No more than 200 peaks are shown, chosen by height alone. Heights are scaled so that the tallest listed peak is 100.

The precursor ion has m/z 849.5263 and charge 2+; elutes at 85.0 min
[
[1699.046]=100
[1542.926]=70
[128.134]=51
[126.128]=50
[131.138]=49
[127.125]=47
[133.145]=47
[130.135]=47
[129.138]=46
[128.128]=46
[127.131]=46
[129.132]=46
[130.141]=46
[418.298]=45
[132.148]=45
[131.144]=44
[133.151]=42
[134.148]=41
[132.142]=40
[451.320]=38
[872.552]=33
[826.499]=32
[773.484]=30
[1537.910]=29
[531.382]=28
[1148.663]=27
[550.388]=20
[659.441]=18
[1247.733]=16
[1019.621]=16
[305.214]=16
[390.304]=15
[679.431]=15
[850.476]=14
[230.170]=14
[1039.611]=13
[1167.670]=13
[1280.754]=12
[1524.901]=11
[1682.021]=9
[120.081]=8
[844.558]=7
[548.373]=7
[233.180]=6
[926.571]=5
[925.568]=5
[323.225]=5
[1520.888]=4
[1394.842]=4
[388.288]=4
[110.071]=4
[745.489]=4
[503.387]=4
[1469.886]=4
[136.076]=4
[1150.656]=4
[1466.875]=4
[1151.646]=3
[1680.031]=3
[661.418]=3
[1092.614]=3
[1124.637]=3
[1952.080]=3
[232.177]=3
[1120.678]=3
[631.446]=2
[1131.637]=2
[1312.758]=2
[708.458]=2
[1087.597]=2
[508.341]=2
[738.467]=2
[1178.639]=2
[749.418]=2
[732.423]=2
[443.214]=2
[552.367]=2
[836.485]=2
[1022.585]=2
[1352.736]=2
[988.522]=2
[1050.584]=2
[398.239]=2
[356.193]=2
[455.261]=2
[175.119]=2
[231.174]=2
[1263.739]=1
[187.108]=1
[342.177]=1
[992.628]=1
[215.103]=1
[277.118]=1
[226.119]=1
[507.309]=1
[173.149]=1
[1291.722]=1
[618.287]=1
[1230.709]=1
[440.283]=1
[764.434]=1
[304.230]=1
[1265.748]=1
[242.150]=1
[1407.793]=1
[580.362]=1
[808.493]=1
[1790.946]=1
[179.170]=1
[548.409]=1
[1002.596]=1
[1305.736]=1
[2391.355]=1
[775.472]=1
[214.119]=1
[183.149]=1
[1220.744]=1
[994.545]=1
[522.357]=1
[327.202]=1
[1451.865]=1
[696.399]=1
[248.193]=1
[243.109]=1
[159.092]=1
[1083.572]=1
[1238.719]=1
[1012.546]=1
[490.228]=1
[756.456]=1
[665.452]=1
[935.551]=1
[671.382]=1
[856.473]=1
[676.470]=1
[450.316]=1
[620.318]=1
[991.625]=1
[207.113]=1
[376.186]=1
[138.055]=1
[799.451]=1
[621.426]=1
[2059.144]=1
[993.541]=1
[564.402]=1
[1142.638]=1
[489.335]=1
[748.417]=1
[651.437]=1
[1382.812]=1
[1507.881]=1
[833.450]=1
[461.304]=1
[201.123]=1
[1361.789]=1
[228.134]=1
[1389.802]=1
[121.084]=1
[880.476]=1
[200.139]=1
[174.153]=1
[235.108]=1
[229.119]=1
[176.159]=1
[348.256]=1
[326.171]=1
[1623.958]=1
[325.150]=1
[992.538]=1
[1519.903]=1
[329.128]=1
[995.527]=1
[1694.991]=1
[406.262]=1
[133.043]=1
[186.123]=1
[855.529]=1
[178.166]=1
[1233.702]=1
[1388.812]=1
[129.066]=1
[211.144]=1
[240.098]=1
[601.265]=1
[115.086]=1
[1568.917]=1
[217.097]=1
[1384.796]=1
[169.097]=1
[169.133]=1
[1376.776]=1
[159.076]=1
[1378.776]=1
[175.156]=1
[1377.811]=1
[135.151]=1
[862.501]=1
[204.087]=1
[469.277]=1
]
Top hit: [TMTpro]-LIQNVFEVK[TMTpro] [99%]
Mods: a TMTpro tag on the N-terminus and a TMTpro tag on K9
Formula: C67[13C]14H134N14[15N]4O20
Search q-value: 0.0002
Source protein: Exocyst complex component 5 (Exoc5, P97878)
Residues: 275-283
Protein's organism: Rattus norvegicus
Neutral mass: 1697.038 Da
Order taken from the database: none
Marked peaks: 128.134 tag reporter, 126.128 tag reporter, 131.138 tag reporter, 127.125 tag reporter, 133.145 tag reporter, 130.135 tag reporter, 129.138 tag reporter, 128.128 tag reporter, 127.131 tag reporter, 129.132 tag reporter, 130.141 tag reporter, 418.298 b(1), 132.148 tag reporter, 131.144 tag reporter, 133.151 tag reporter, 134.148 tag reporter, 132.142 tag reporter, 451.320 y(1), 872.552 b(5), 826.499 y(4), 773.484 b(4), 531.382 b(2), 1148.663 b(7), 550.388 y(2), 659.441 b(3), 1247.733 b(8), 1019.621 b(6), 305.214 cleaved tag, 390.304 a(1), 679.431 y(3), 1039.611 y(6), 1167.670 y(7), 1280.754 y(8), 120.081 F immonium, 844.558 a(5), 926.571 y(5)+i, 925.568 y(5), 745.489 a(4), 503.387 a(2), 661.418 y(3)-H2O, 631.446 a(3), 1131.637 b(7)-NH3, 1022.585 y(6)-NH3, 356.193 int IQN, 455.261 int IQNV, 342.177 int QNV, 277.118 int FE, 1230.709 b(8)-NH3, 242.150 int IQ, 808.493 y(4)-H2O, 1002.596 b(6)-NH3, 214.119 int NV, 243.109 int QN, 490.228 int NVFE, 756.456 b(4)-NH3, 991.625 a(6), 376.186 int VFE, 201.123 int EV-CO, 121.084 F immonium+i, 229.119 int EV, 186.123 int NV-CO, 855.529 b(5)-NH3, 135.151 tag reporter

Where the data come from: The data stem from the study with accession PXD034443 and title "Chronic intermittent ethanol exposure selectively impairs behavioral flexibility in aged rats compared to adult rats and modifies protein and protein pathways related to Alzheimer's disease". The sample was prepared from Rattus norvegicus. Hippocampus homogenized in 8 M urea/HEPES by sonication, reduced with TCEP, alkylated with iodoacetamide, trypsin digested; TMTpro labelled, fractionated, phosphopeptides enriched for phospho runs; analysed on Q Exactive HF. Sample details: material: hippocampus; time: young adult (8 weeks old at start); tmt mix: ethanol gavage and water gavage rats; fraction: 17. Peptides were produced with trypsin as the protease. The mass spectrometer was Q Exactive HF.